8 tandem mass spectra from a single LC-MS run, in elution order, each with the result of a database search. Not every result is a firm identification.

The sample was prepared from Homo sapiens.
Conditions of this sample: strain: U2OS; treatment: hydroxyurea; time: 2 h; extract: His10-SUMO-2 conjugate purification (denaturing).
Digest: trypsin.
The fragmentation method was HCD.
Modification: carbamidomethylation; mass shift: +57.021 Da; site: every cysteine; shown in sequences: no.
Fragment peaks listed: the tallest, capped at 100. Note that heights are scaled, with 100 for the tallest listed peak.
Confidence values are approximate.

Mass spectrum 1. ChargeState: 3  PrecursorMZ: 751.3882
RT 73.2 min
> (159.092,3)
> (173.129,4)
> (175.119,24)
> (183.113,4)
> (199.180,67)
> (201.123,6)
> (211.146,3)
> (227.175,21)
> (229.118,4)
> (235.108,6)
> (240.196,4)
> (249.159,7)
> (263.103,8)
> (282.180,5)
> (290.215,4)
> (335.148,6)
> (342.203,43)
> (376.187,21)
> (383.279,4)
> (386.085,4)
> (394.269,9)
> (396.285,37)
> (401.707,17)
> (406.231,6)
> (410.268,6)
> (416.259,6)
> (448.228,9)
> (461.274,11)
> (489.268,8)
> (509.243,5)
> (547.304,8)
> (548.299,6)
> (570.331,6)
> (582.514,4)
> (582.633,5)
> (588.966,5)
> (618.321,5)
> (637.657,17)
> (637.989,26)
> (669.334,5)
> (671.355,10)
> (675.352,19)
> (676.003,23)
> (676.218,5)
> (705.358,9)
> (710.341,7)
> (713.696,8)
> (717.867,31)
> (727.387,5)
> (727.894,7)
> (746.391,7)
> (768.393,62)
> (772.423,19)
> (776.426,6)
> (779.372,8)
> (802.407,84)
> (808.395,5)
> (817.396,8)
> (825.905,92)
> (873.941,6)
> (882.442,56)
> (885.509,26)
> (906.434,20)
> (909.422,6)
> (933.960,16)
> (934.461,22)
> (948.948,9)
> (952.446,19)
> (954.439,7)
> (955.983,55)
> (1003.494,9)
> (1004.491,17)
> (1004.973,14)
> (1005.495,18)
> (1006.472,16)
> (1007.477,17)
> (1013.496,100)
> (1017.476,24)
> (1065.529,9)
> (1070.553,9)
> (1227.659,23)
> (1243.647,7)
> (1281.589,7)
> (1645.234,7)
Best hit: LLDFLDTHCITFTTAATRR, high
PTMs: only the fixed ones | Formula: C99H158N28O30S | Mass error: +0.4 ppm | Explained intensity: 53% | Source protein: Structure-specific endonuclease subunit SLX4 (SLX4, Q8IY92) | Observed mass: 2251.143 Da
Ion assignments: 175.119 is y1, 199.180 is a2, 201.123 is LD-28 internal, 227.175 is b2, 229.118 is LD internal, 235.108 is DF-28 internal, 263.103 is DF internal, 342.203 is b3, 376.187 is LDF internal, 461.274 is a4, 489.268 is b4, 637.657 is y16^3, 637.989 is y16^3 13C, 676.003 is y17^3, 713.696 is y18^3, 717.867 is y12^2, 768.393 is y13^2, 817.396 is y14-17^2, 825.905 is y14^2, 873.941 is y15-17^2, 882.442 is y15^2, 955.983 is y16^2, 1004.491 is y17-18^2, 1004.973 is y17-17^2, 1013.496 is y17^2

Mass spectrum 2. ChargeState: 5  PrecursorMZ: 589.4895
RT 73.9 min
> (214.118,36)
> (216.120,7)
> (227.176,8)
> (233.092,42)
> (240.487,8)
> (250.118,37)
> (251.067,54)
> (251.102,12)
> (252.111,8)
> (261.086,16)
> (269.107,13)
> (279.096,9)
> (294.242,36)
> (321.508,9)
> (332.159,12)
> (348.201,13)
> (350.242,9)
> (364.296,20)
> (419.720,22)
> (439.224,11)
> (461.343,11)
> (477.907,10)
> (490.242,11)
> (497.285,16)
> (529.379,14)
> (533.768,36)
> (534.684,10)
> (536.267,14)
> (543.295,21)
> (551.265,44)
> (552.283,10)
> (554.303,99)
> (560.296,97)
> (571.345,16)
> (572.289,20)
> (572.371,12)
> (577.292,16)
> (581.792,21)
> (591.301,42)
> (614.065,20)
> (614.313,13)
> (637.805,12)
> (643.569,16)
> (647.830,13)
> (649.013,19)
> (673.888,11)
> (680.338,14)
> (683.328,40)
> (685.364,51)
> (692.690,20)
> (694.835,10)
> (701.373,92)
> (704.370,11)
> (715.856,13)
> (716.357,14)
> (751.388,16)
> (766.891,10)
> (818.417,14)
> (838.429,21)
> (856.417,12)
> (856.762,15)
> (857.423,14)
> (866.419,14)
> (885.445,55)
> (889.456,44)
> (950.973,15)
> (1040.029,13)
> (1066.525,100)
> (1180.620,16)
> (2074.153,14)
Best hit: VNYDFGPIHMPLEHNLPMHFGPQPR, high
PTMs: none | Formula: C135H195N37O34S2 | Mass error: +0.1 ppm | Explained intensity: 35% | Source protein: E3 ubiquitin-protein ligase RNF216 (RNF216, Q9NWF9) | Observed mass: 2942.411 Da
Ion assignments: 214.118 is b2, 348.201 is PIH internal, 419.720 is y7^2, 497.285 is y4, 533.768 is y9^2, 554.303 is y5, 581.792 is y10-17^2, 701.373 is y6, 704.370 is PLEHNL internal, 715.856 is y12^2, 716.357 is y12^2 13C, 838.429 is y7, 856.417 is y22^3, 885.445 is y15^2, 950.973 is y16^2, 1066.525 is y9

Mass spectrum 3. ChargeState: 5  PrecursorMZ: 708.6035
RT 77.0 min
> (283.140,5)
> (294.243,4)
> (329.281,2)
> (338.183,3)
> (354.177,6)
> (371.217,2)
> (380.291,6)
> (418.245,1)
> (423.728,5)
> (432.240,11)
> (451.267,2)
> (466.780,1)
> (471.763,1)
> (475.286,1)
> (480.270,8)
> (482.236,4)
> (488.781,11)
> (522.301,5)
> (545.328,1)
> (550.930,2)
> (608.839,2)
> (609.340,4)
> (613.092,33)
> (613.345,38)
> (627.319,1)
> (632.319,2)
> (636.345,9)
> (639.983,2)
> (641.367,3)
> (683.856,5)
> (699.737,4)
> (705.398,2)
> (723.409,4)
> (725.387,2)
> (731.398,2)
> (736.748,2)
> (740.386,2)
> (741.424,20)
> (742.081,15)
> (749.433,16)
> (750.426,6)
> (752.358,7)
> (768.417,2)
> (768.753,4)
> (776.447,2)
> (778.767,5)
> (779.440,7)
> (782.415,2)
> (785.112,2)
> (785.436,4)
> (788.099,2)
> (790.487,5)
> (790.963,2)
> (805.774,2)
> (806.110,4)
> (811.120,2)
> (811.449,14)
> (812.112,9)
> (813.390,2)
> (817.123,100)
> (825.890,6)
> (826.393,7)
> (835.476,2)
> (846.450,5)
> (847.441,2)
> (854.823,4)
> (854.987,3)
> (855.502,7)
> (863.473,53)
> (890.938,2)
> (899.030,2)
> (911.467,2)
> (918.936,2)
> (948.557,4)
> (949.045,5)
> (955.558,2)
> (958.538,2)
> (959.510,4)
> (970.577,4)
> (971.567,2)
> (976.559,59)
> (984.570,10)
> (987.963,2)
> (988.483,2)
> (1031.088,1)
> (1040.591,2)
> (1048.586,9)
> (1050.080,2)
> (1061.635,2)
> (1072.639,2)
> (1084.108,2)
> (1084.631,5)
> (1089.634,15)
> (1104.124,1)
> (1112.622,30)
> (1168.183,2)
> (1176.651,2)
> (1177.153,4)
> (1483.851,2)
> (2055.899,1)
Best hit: TVHLANLNLLPQGAQATSELRQVLTKPQQQIK selected as M+1, high
PTMs: none | Formula: C155H265N47O47 | Explained intensity: 62% | Source protein: Zinc finger protein 532 (ZNF532, Q9HCE3) | Observed mass: 3537.981 Da (M+1 peak)
Ion assignments: 283.140 is PQG internal, 338.183 is b3, 354.177 is PQQ internal, 371.217 is y6^2, 423.728 is b8-17^2, 432.240 is b8^2, 451.267 is b4, 480.270 is b9-17^2, 482.236 is PQQQ internal, 488.781 is b9^2, 522.301 is b5, 545.328 is b10^2, 636.345 is b6, 741.424 is y6, 742.081 is y20^3, 749.433 is b7, 790.487 is y13^2, 817.123 is y22^3, 835.476 is a8, 846.450 is b8-17, 854.823 is y23^3, 863.473 is b8, 948.557 is a9, 949.045 is y16^2, 958.538 is b9-18, 970.577 is y8, 976.559 is b9, 984.570 is y17^2, 1048.586 is y18^2, 1084.108 is y19^2, 1089.634 is b10, 1104.124 is y20-17^2, 1112.622 is y20^2, 1176.651 is y21^2, 1177.153 is y21^2 13C

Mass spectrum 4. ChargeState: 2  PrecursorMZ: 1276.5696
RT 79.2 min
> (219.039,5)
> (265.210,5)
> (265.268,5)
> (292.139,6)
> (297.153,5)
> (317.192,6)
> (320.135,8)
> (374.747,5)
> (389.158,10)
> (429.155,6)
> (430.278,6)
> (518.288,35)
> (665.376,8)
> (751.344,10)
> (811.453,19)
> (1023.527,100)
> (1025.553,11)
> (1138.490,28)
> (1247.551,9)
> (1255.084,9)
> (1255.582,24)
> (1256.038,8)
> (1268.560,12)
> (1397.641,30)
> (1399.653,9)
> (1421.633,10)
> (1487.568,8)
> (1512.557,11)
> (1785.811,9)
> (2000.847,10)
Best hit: (+43.01)-HGVSQTDCNIMQDPDFSFLAAR, high
PTMs: carbamylation on the N-terminus | Formula: C107H162N32O37S2 | Mass error: +1.0 ppm | Explained intensity: 43% | Source protein: Chromodomain-helicase-DNA-binding protein 8 (CHD8, Q9HCK8) | Observed mass: 2551.125 Da
Ion assignments: 317.192 is y3, 430.278 is y4, 811.453 is y7, 1023.527 is y9, 1397.641 is y12, 1512.557 is b13-17, 2000.847 is y17

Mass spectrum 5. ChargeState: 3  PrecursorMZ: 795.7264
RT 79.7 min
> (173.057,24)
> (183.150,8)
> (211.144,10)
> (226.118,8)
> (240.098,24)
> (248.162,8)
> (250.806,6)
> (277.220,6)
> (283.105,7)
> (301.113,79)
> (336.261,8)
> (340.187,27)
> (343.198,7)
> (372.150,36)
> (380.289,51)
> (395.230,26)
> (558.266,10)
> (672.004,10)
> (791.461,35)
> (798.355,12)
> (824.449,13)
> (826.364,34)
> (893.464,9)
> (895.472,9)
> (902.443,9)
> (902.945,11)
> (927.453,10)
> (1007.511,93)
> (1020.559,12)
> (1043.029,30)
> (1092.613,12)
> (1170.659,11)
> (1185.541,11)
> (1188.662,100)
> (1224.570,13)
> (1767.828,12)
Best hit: (+43.01)-EQAPLEMSMHPAASAPLSVFTK, high
PTMs: carbamylation on the N-terminus | Formula: C104H165N27O33S2 | Mass error: +2.9 ppm | Explained intensity: 67% | Source protein: Transcription initiation factor TFIID subunit 2 (TAF2, Q6P1X5) | Observed mass: 2384.157 Da
Ion assignments: 173.057 is b1, 183.150 is PL-28 internal, 211.144 is PL internal, 248.162 is y2, 283.105 is b2-18, 301.113 is b2, 340.187 is PLE internal, 372.150 is b3, 395.230 is y3, 791.461 is y7, 902.443 is y17^2, 902.945 is y17^2 13C, 1007.511 is y19^2, 1020.559 is y10, 1043.029 is y20^2, 1170.659 is y12-18, 1188.662 is y12

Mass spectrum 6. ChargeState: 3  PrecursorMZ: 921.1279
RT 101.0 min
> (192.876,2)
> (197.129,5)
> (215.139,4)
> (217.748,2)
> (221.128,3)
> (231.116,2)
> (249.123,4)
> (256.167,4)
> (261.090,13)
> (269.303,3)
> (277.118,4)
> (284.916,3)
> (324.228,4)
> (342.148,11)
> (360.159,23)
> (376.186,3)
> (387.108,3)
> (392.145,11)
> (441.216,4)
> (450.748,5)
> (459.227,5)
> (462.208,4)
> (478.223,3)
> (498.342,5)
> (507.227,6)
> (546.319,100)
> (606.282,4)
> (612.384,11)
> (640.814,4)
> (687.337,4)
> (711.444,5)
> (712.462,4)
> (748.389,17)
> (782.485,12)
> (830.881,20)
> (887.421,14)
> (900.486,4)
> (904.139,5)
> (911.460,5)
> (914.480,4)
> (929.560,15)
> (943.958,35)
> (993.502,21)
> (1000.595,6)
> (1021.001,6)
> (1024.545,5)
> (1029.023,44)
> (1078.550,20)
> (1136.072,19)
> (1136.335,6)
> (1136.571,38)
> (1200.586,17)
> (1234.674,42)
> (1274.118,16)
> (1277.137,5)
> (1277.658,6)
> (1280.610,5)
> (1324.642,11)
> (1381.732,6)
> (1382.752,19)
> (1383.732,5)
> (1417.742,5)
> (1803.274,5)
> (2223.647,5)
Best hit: LTFEDVAVLLSQDEWDRLCPAQR, very high
PTMs: only the fixed ones | Formula: C121H189N33O39S | Mass error: +2.8 ppm | Explained intensity: 41% | Source protein: Zinc finger protein 250 (ZNF250, P15622) | Observed mass: 2760.362 Da
Ion assignments: 197.129 is b2-18, 215.139 is b2, 392.145 is FED internal, 450.748 is y7^2, 606.282 is b5, 687.337 is b6-18, 830.881 is y13^2, 887.421 is y14^2, 900.486 is y7, 943.958 is y15^2, 993.502 is y16^2, 1029.023 is y17^2, 1078.550 is y18^2, 1136.072 is y19^2, 1136.571 is y19^2 13C, 1200.586 is y20^2, 1274.118 is y21^2, 1324.642 is y22^2
Likely also present: EMVVFPLLYPEVFEK [z=2] - 261.090 is b2, 360.159 is b3, 459.227 is b4, 748.389 is y6, 1234.674 is y10, 1417.742 is b12

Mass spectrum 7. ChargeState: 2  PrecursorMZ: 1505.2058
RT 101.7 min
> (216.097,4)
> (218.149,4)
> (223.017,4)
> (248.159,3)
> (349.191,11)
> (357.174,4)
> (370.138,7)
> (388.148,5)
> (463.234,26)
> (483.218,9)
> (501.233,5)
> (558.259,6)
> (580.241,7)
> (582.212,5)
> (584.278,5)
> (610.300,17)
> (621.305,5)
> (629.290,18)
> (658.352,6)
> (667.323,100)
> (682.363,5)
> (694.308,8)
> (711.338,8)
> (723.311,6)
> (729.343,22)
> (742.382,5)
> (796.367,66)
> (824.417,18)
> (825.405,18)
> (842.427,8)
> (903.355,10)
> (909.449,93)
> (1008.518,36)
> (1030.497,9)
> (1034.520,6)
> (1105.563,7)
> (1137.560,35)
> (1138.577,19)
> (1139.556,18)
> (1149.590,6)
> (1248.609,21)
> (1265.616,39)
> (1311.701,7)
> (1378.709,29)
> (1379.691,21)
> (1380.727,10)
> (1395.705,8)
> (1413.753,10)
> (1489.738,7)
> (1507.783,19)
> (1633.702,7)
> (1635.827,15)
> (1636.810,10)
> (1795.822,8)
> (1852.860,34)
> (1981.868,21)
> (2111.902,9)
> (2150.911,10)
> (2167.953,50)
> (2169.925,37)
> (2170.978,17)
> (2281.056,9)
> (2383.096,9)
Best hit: LDLN(+0.98)GNTLGEEGCEQLQEVLEGFNMAK, moderate; alternatively LDLNGN(+0.98)TLGEEGCEQLQEVLEGFNMAK, very low
These differ only in where the modification sits.
Source protein: Ran GTPase-activating protein 1 (RANGAP1, P46060) | Observed mass: 3008.397 Da
Ion assignments for the first candidate: 216.097 is NT internal, 218.149 is y2, 349.191 is y3, 357.174 is QEV internal, 388.148 is N(+0.98)GNT internal, 463.234 is y4, 610.300 is y5, 667.323 is y6, 711.338 is b7-18, 729.343 is b7, 796.367 is y7, 824.417 is b8-18, 825.405 is b8-17, 842.427 is b8, 909.449 is y8, 1008.518 is y9, 1137.560 is y10, 1265.616 is y11, 1378.709 is y12, 1489.738 is y13-17, 1795.822 is y15, 1852.860 is y16, 2167.953 is y19, 2281.056 is y20

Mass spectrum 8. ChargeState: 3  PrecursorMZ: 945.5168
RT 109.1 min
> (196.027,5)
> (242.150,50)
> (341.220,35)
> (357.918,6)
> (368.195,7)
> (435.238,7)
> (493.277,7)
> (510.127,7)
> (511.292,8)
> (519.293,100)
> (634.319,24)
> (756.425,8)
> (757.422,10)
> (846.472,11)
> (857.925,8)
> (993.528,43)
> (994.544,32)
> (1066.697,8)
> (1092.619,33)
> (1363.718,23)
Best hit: (+43.01)-VVVSTNIAETSLTIDGVVFVIDPGFAK, high
PTMs: carbamylation on the N-terminus | Formula: C129H208N30O41 | Mass error: +6.1 ppm | Explained intensity: 68% | Source protein: ATP-dependent RNA helicase DHX15 (DHX15, O43143) | Observed mass: 2833.529 Da
Ion assignments: 242.150 is b2, 341.220 is b3, 511.292 is b5-18, 519.293 is y5, 634.319 is y6, 756.425 is b7, 846.472 is y8, 1092.619 is y10, 1363.718 is y13